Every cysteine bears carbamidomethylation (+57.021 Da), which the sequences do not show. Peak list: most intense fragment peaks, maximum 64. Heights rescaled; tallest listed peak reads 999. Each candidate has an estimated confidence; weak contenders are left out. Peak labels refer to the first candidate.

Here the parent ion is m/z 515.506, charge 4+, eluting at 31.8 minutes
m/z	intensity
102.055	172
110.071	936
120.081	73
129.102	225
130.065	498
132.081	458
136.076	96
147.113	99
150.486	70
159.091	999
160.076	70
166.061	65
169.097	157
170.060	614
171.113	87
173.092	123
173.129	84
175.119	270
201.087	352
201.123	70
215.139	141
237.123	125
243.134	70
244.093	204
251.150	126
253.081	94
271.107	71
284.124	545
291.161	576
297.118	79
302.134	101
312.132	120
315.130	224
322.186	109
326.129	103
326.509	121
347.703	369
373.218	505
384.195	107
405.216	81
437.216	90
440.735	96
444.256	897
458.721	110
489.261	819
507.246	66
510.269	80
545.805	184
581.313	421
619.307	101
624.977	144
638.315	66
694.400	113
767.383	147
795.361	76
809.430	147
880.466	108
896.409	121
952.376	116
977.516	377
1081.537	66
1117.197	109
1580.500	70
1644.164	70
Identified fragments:
imm(E)	102.055
imm(H)	110.071
imm(W)	159.091
int. PA	169.097
int. TA	173.092
y1	175.119
int. AE	201.087
int. EL-CO	215.139
int. EL	243.134
int. NE	244.093
int. LH	251.150
int. PAD	284.124
y5^2+	291.161
int. TAE	302.134
int. LHA	322.186
b5-NH3^2+	326.129
y9^3+	326.509
y6^2+	347.703
y3	373.218
y7^2+	405.216
int. ADLH	437.216
y8^2+	440.735
y4	444.256
y9^2+	489.261
y14^3+	510.269
y10^2+	545.805
y5	581.313
y17^3+	624.977
y6	694.400
y7	809.430
y8	880.466
b8-NH3	952.376
y9	977.516
Suggested sequence: WTNEHTAELPADLHAPTR [near certain, 99%]
Modifications: none | Elemental formula: C90H135N27O29 | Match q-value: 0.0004 | Protein: Alkyl hydroperoxide reductase Rv2159c (Rv2159c, O06218) | Location: 263-280 | Organism: Mycobacterium tuberculosis | Observed mass: 2057.995 Da

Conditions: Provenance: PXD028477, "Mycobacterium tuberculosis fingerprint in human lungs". The study's record names Homo sapiens and Mycobacterium tuberculosis H37Rv. Recorded for this sample: material: exhaled breath condensate; extract: total protein, trypsin digest. Proteolytic enzyme: trypsin. The spectra were recorded on Q Exactive HF-X.